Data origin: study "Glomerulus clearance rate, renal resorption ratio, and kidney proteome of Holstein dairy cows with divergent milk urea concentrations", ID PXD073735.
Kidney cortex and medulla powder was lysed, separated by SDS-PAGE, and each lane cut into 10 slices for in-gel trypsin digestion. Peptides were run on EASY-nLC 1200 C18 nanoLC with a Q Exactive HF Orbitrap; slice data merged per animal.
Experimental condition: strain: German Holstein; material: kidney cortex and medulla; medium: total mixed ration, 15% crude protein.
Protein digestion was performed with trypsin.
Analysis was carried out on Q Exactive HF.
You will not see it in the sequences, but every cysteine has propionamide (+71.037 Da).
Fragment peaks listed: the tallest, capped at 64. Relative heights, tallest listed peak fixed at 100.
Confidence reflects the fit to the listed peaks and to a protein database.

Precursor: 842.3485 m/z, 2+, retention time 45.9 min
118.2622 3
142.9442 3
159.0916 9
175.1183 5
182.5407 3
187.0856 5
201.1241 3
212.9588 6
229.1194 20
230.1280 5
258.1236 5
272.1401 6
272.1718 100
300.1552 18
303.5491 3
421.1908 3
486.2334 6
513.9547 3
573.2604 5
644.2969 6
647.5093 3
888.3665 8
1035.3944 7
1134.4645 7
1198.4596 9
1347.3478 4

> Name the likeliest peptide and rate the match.
VEAWYM(ox)DEAADDPR
Certainty: 0.99

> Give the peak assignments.
175.1183,y1 +R
272.1718,y2 +P
573.2604,y5 +ADD
644.2969,y6 +A
888.3665,y8 +DE
1035.3944,y9 +M(ox)
1198.4596,y10 +Y
229.1194,b2 +VE
300.1552,b3 +A
486.2334,b4 +W
1134.4645,y10-CH4SO
201.1241,a2
230.1280,AW-CO internal
258.1236,AW internal
159.0916,immonium W

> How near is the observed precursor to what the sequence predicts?
Taking 842.3514 as the calculated m/z, the error equals -3.4 ppm.